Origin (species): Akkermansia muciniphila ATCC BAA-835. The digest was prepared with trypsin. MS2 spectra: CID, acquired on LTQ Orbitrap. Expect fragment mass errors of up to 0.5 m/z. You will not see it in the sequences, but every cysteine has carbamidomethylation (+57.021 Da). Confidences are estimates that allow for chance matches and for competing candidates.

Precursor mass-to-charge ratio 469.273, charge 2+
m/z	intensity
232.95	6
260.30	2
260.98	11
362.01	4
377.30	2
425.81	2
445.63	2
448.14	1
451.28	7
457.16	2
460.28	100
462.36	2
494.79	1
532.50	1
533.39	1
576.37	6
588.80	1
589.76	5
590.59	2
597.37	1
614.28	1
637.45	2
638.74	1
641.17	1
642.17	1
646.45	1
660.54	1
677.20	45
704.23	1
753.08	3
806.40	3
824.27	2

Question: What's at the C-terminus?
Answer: Lysine [K].

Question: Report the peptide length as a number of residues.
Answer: Peptide length = 8 residues.

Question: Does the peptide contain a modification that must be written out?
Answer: None.

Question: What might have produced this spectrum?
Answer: IFTTLQSK
How sure: secure, 99%
Next best: n/a

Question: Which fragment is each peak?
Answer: 232.95 is a2; 260.98 is b2; 460.28 is prec-H2O 2+; 677.20 is y6; 806.40 is y7-H2O; 824.27 is y7

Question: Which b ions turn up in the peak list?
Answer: b2.

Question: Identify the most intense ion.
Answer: m/z 460.28 is labelled prec-H2O 2+, which refers to the whole peptide after loss of water.